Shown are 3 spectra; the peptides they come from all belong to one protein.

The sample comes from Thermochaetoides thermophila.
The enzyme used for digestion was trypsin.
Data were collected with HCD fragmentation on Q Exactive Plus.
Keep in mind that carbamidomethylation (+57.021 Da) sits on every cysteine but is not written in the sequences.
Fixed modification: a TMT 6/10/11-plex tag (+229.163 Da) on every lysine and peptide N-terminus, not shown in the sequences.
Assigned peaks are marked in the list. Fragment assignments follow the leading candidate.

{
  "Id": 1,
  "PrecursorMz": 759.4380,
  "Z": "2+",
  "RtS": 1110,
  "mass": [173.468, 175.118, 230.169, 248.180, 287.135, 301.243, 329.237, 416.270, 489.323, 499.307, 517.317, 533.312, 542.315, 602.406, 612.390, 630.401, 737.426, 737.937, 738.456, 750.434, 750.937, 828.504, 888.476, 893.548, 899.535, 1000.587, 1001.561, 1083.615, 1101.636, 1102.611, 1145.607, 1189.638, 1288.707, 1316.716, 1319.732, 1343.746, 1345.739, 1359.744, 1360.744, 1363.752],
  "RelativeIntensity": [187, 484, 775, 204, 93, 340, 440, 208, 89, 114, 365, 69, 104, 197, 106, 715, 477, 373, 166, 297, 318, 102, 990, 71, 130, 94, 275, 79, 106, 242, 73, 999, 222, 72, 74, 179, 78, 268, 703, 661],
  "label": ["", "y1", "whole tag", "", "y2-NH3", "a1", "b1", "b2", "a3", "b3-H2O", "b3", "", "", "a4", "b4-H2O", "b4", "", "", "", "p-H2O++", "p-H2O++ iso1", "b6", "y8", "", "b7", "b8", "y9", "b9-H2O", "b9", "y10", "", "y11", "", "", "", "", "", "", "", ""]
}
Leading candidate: VSTLPTATTIER
ID confidence: 99%

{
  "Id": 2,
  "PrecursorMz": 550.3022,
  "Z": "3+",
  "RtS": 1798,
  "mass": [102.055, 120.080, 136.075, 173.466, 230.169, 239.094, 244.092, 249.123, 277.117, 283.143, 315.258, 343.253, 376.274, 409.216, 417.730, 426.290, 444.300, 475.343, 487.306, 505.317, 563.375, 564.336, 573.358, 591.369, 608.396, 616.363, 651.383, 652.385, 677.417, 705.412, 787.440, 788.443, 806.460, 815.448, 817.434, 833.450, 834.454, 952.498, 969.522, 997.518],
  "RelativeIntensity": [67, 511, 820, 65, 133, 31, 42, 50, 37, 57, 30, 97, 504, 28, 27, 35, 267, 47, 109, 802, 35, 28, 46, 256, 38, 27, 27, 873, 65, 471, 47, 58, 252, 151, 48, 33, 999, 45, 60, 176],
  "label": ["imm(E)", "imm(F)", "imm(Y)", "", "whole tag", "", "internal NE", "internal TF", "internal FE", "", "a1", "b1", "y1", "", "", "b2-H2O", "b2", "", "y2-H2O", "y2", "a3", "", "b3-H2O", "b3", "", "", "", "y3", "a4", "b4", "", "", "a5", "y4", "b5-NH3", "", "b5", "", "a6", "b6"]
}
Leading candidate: LTFNEYFEK
ID confidence: 99%

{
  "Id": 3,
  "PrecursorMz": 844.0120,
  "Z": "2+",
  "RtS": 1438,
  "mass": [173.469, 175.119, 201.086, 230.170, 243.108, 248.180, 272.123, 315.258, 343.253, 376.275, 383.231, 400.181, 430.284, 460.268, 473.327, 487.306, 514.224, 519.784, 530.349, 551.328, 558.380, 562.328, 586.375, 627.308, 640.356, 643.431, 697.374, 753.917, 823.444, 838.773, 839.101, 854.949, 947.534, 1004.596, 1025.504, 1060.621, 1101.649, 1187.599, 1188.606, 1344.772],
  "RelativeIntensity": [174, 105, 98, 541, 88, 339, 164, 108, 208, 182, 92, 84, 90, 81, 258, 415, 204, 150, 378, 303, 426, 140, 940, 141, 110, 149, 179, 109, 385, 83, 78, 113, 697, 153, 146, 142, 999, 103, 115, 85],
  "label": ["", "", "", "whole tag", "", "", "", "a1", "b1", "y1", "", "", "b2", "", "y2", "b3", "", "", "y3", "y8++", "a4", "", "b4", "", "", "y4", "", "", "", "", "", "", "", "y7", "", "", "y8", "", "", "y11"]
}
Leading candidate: ISGVPPTYLGPK
ID confidence: 99%

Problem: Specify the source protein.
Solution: LsmAD domain-containing protein (CTHT_0015730, G0S224, Chaetomium thermophilum).

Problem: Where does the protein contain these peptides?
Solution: VSTLPTATTIER (482-493), ISGVPPTYLGPK (718-729), LTFNEYFEK (842-850).

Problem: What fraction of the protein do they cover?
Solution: The protein has 1092 residues and they cover 33 of them (3%).